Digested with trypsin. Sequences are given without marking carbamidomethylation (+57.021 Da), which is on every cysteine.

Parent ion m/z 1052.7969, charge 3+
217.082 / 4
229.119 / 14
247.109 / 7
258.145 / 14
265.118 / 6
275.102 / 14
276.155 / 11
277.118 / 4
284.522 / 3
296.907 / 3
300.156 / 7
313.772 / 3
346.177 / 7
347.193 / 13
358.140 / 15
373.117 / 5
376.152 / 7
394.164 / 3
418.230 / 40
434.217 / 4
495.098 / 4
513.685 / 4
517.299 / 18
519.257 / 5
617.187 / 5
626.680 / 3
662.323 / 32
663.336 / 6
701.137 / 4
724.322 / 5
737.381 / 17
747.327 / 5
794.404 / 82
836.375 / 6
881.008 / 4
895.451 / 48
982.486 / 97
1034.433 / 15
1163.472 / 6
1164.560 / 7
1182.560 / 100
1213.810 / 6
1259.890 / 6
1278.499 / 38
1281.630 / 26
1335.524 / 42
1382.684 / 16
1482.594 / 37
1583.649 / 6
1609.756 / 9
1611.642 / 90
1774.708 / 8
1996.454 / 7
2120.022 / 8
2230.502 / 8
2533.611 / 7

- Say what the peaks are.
  276.155 -> y2; 347.193 -> y3; 418.230 -> y4; 517.299 -> y5; 737.381 -> y7; 794.404 -> y8; 895.451 -> y9; 982.486 -> y10; 1182.560 -> y12; 1281.630 -> y13; 1382.684 -> y14; 229.119 -> b2; 662.323 -> b5; 1034.433 -> b8; 1163.472 -> b9; 1278.499 -> b10; 1335.524 -> b11; 1482.594 -> b12; 1611.642 -> b13; 1774.708 -> b14; 258.145 -> y2-H2O; 663.336 -> y6-NH3; 1164.560 -> y12-H2O; 1583.649 -> a13; 247.109 -> int(YT-H2O); 265.118 -> int(YT); 277.118 -> int(FE); 300.156 -> int(VEA); 373.117 -> int(PCD); 376.152 -> int(EYT-H2O); 394.164 -> int(EYT); 434.217 -> int(YNR); 617.187 -> int(PCDED)

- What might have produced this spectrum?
  IDYNRPCDEDGFEYTVEASTGGYVAAEK (confidence 0.99)

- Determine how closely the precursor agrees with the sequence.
  Calc. m/z 1052.7961, error +0.7 ppm.

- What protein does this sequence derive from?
  Fer-1-related (A0A5K4EP01), residues 995 to 1022; number of other genes with the same peptide: 4.